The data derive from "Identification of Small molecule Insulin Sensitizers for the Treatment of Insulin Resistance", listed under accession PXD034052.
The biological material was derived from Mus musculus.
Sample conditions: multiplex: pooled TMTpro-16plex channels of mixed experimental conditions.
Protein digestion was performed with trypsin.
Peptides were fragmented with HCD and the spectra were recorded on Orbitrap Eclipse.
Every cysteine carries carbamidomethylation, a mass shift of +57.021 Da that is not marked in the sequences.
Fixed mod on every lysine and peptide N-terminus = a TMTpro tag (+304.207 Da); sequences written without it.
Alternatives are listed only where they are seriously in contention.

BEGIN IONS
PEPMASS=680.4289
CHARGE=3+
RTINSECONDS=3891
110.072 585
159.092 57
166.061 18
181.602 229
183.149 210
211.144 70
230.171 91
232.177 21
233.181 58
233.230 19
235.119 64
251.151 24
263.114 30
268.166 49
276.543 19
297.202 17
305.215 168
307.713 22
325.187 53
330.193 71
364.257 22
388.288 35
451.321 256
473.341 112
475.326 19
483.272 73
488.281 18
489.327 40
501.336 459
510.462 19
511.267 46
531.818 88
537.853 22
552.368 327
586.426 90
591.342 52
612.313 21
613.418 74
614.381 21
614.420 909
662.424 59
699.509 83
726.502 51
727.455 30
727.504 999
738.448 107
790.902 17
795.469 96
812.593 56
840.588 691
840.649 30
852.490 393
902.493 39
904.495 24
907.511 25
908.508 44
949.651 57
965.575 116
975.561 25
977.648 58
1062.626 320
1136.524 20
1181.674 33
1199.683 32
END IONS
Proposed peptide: PVLLLHPLGGWTK (confidence 0.99)
Molecular formula: C86[13C]14H161N19[15N]4O21; Mass error: +3.0 ppm; Share of listed intensity explained: 84%; Cleavages seen: 11 of 12
Explained peaks: 110.072 [imm H] | 159.092 [imm W] | 183.149 [internal-PL-CO] | 211.144 [internal-PL] | 235.119 [internal-HP] | 251.151 [internal-LH] | 268.166 [internal-PLG] | 305.215 [intact tag] | 325.187 [internal-PLGG] | 451.321 [y1+] | 473.341 [a2+] | 489.327 [b6++] | 501.336 [b2+] | 511.267 [internal-PLGGW] | 531.818 [y7++] | 537.853 [b7++] | 552.368 [y2+] | 586.426 [a3+] | 591.342 [y8-H2O++] | 612.313 [internal-PLGGWT] | 614.420 [b3+] | 699.509 [a4+] | 727.504 [b4+] | 738.448 [y3+] | 795.469 [y4+] | 812.593 [a5+] | 840.588 [b5+] | 852.490 [y5+] | 949.651 [a6+] | 965.575 [y6+] | 977.648 [b6+] | 1062.626 [y7+] | 1181.674 [y8-H2O+] | 1199.683 [y8+]